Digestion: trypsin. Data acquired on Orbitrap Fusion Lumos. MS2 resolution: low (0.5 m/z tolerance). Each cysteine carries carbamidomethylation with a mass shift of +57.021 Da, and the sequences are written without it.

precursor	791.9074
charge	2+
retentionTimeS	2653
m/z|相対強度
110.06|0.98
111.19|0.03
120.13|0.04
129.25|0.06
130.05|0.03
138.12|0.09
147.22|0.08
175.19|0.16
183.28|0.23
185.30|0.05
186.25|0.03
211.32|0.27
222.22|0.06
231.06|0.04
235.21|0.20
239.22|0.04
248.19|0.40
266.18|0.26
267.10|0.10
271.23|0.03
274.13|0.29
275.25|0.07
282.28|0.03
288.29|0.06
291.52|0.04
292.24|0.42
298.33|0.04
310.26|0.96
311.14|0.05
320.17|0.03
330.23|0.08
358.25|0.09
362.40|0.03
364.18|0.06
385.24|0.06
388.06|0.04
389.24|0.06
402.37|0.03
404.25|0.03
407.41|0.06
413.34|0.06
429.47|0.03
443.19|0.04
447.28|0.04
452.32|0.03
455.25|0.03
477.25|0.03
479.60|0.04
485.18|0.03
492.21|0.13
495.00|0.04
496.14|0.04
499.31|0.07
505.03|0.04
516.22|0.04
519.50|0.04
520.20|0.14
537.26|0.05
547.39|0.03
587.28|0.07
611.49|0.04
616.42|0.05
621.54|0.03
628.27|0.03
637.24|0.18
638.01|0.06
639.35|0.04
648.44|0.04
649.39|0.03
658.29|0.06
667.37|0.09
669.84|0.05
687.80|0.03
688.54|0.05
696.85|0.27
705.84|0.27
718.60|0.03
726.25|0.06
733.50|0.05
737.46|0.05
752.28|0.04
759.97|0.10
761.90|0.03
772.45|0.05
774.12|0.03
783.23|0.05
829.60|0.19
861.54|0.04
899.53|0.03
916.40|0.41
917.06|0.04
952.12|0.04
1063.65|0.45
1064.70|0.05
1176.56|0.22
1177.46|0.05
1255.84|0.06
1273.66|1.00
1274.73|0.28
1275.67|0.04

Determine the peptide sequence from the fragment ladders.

Precursor m/z = 791.9074, charge = 2+, neutral mass = 1581.800 Da.

In the y series, reading runs from the C-terminus and begins at water plus a proton (19.018):
y1 175.19: +156.17 = R
y2 288.29: +113.10 = L/I
y3 402.37: +114.08 = N
y4 516.22: +113.85 = N
y5 587.28: +71.06 = A
y6 658.29: +71.01 = A
y7 772.45: +114.16 = N
y8 829.60: +57.15 = G
y9 916.40: +86.80 = S
y10 1063.65: +147.25 = F
y11 1176.56: +112.91 = L/I
y12 1273.66: +97.10 = P
Beyond the last y ion, up to the whole peptide (MH+): 309.15 = residues not identified by this step

b series, read from the N-terminus, starting from a proton (1.007):
b(n) 310.26: +309.25 = residues not identified by this step
b(n) 520.20: +209.94 = a gap, perhaps L/I + P
b(n) 667.37: +147.17 = F

Result: <309.25>PLFSGNAANNLR, incomplete where a mass is shown. Each L may be isoleucine.

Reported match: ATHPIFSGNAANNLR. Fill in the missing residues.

309.25: ATH, 309.144 by calculation
Whole peptide: calculated 1581.801 Da, measured 1581.800.

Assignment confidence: 0.99
Fragment assignments: 110.06 imm. H, 120.13 imm. F, 175.19 y(1), 271.23 y(2)-NH3, 282.28 a(3), 288.29 y(2), 292.24 b(3)-H2O, 310.26 b(3), 385.24 y(3)-NH3, 389.24 b(4)-H2O, 402.37 y(3), 492.21 a(5), 499.31 y(4)-NH3, 516.22 y(4), 520.20 b(5), 587.28 y(5), 637.24 y(12)^2+, 639.35 a(6), 658.29 y(6), 667.37 b(6), 705.84 y(13)^2+, 772.45 y(7), 829.60 y(8), 899.53 y(9)-NH3, 916.40 y(9), 1063.65 y(10), 1064.70 y(10) iso1, 1176.56 y(11), 1177.46 y(11) iso1, 1273.66 y(12), 1274.73 y(12) iso1